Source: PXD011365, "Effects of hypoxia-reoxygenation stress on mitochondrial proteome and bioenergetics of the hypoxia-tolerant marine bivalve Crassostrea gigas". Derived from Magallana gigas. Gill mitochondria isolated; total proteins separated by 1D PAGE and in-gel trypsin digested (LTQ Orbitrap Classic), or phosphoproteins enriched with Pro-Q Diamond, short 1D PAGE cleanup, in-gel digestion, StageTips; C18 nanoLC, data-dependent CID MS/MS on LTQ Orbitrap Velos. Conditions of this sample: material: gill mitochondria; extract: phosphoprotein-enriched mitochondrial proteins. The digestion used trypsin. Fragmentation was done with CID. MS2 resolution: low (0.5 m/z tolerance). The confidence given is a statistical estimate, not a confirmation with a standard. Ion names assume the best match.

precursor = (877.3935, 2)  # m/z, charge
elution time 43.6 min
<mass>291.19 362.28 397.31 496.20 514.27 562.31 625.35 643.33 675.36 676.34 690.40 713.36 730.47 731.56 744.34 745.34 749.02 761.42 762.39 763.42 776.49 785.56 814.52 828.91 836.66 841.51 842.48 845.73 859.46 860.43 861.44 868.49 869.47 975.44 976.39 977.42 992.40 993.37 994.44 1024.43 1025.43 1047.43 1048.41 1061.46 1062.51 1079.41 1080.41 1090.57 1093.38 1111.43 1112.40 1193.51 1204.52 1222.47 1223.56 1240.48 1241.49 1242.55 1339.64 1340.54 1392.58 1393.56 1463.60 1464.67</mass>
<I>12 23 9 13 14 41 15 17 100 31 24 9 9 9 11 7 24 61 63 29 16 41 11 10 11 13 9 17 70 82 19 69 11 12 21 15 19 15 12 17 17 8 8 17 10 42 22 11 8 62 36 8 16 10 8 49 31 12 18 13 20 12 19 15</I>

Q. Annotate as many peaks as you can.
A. 291.19: y3 +GSK, 362.28: y4 +A, 675.36: y7 +PSE, 762.39: y8 +S, 1024.43: y10 +M(+15.99)D, 1111.43: y11 +S, 1240.48: y12 +E, 1339.64: y13 +V, 785.56: y15^2+ +TE, 514.27: b5, 643.33: b6 +E, 730.47: b7 +S, 992.40: b9 +M(+15.99)D, 1079.41: b10 +S, 1392.58: b13 +PSE, 1463.60: b14 +A, 744.34: y8-H2O, 1222.47: y12-H2O, 776.49: y15-H2O^2+, 397.31: b4-H2O, 496.20: b5-H2O, 625.35: b6-H2O, 713.36: b7-NH3, 1061.46: b10-H2O, 868.49: precursor-H2O^2+, 676.34: y7 iso1, 763.42: y8 iso1, 993.37: b9 iso1, 1062.51: b10-H2O iso1, 1080.41: b10 iso1, 1112.40: y11 iso1, 1241.49: y12 iso1, 1340.54: y13 iso1, 1393.56: b13 iso1, 1464.67: b14 iso1

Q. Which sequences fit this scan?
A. ALTEVESM(+15.99)DSPSEAGSK (0.99)

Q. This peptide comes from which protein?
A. PH domain-containing protein (A0A8W8KKY0), residues 157 to 173; number of other genes with the same peptide: 2.